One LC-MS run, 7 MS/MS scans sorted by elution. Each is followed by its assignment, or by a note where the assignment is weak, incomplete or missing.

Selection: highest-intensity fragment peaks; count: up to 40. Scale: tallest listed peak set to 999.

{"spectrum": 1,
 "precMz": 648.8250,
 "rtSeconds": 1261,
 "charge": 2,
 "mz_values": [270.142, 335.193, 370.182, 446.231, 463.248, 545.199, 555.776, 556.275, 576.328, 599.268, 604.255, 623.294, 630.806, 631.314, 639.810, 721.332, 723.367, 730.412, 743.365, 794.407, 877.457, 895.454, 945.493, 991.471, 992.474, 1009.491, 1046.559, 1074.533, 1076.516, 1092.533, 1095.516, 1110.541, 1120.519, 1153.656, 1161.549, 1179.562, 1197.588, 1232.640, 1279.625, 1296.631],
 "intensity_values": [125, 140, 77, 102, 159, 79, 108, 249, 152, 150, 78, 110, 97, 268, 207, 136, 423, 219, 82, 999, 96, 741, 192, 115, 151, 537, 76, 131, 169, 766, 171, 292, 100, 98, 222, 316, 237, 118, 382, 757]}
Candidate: VSTNTAM[Oxidation]IQTSK [0.99]
Modified residues: oxidation on M7
Protein: Keratin, type I cytoskeletal 13 (KRT13, P13646)
Taxon: Homo sapiens
Precursor neutral mass: 1295.635 Da
Peptide ends: one end was not made by the enzyme
Annotation: b3-H2O at 270.142, y3 at 335.193, y4-NH3 at 446.231, y4 at 463.248, y10²⁺ at 555.776, b6-H2O at 556.275, y5 at 576.328, precursor-H2O²⁺ at 639.810, b7 at 721.332, y6 at 723.367, y7-CH4SO at 730.412, y7 at 794.407, y8-H2O at 877.457, y8 at 895.454, y9-CH4SO at 945.493, y9-H2O at 991.471, y9-NH3 at 992.474, y9 at 1009.491, y10-H2O at 1092.533, y10 at 1110.541, y11-H2O at 1179.562, y11 at 1197.588

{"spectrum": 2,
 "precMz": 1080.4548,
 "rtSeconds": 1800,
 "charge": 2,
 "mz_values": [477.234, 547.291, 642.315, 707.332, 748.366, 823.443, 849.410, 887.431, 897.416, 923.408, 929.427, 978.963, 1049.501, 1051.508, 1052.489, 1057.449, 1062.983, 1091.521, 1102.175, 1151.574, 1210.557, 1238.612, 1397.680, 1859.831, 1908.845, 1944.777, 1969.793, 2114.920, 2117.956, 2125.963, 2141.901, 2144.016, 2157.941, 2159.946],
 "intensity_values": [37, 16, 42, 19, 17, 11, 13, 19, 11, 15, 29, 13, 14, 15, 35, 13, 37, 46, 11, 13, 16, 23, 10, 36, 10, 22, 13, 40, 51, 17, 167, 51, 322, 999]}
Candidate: VDNALQSGNSQESVTEQDSK and an aluminium ion in place of three protons (+23.958 Da), position not fixed by the fragments [0.40]
Precursor neutral mass: 2158.895 Da
Annotation: y4 at 477.234, y6 at 707.332

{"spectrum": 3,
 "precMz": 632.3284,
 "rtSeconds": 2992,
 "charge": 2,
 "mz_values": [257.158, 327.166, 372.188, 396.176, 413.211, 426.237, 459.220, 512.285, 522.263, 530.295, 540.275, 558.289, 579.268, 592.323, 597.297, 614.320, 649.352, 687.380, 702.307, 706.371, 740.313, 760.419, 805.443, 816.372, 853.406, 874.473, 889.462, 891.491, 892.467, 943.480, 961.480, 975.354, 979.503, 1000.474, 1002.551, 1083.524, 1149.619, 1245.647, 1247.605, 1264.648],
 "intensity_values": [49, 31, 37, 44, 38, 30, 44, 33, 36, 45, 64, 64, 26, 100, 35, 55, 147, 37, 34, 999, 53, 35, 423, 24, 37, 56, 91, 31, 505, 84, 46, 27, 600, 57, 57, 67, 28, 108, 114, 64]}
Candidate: GGGLSSVGGGSSTIK [0.99]
Modified residues: none
Precursor neutral mass: 1262.642 Da
Peptide ends: one end was not made by the enzyme
Annotation: b5 at 372.188, b6 at 459.220, a7 at 530.295, b7-H2O at 540.275, b7 at 558.289, y6 at 592.323, b8-H2O at 597.297, y7 at 649.352, y8 at 706.371, y9 at 805.443, b11 at 816.372, y10-H2O at 874.473, y10 at 892.467, y11-H2O at 961.480, y11 at 979.503, y13 at 1149.619

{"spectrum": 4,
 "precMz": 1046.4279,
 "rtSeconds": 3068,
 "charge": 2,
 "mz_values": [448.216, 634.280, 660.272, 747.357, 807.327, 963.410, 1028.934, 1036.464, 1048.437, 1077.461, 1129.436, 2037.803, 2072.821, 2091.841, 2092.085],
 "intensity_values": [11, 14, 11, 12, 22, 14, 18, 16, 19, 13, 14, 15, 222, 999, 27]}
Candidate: GDRSEDFGVNEDLADSDAR with an aluminium ion in place of three protons (+23.958 Da) (unlocalised) [0.40]
Precursor neutral mass: 2090.841 Da
Annotation: y4 at 448.216, y6 at 634.280, y7 at 747.357, b7 at 807.327, b9 at 963.410, b10 at 1077.461, y10 at 1129.436, precursor at 2091.841

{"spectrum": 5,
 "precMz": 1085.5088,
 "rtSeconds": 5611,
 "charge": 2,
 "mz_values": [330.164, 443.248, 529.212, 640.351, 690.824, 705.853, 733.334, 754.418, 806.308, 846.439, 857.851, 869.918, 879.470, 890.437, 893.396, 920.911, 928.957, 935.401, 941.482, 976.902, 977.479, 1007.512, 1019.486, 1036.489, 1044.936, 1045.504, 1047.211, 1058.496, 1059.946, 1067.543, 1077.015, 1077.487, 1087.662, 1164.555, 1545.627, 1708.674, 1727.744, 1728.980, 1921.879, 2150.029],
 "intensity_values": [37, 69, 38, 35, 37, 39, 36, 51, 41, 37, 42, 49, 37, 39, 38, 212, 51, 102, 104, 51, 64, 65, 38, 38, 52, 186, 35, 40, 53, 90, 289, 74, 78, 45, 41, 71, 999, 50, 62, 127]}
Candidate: SEIIP[Oxidation]M[Oxidation]FSNLASDEQDSVR [0.35]
Precursor neutral mass: 2169.003 Da
Annotation: b3 at 330.164, b4 at 443.248, y16²⁺ at 920.911, y8 at 935.401, b10 at 1164.555, y15 at 1727.744

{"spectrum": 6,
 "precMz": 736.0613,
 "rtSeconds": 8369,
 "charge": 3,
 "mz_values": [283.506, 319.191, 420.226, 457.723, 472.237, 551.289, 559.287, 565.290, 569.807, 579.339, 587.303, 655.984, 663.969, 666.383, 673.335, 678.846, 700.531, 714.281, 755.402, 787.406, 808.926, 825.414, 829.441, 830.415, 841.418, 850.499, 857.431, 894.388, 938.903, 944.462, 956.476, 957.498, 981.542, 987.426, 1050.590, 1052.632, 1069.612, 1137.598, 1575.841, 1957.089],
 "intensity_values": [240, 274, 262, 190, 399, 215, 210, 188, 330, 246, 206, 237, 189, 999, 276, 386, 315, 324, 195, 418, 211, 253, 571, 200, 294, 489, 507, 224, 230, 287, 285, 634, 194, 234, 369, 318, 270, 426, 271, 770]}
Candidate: LDKDGVSAAVISAELASFLATK [0.90]
Modified residues: none
Protein: Phosphopentomutase (PGM2, Q96G03)
Taxon: Homo sapiens
Precursor neutral mass: 2205.162 Da
Peptide ends: one end was not made by the enzyme
Annotation: y3 at 319.191, b4 at 472.237, b12-H2O²⁺ at 569.807, y5 at 579.339, y6 at 666.383, b14²⁺ at 678.846, a9 at 829.441, y8 at 850.499, b9 at 857.431, y10 at 1050.590, y11 at 1137.598

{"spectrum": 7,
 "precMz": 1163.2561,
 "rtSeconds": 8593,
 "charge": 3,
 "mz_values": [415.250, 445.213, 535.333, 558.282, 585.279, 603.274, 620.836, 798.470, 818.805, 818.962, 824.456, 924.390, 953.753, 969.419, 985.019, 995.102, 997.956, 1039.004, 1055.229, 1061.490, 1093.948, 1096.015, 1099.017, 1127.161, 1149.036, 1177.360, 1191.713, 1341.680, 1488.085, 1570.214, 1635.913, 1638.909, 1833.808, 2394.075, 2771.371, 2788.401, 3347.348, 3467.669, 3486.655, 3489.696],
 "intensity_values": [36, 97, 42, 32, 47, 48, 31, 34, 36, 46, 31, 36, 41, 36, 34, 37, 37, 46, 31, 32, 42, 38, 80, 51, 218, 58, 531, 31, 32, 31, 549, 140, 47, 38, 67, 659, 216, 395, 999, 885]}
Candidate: STWEVISNSEDFKN[Deamidated]TIPM[Oxidation]VTPPPPPVFSLLK [0.35] / STWEVISN[Deamidated]SEDFKNTIPM[Oxidation]VTPPPPPVFSLLK [0.20]
These differ only in where the modification sits.
Precursor neutral mass: 3486.746 Da
Annotation (best match): PM[Oxidation]VT internal at 445.213, b5 at 603.274, b20²⁺ at 1149.036, y11 at 1191.713, y15 at 1635.913, b21 at 2394.075

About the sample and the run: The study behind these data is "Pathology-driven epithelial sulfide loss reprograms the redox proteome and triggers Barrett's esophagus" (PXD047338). Sampled organism(s): Homo sapiens. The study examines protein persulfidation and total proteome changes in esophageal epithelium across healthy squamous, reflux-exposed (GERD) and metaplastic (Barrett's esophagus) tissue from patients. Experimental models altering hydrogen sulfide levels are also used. Sample details: material: esophageal biopsy. The sample was digested using trypsin. The instrument was timsTOF Pro 2.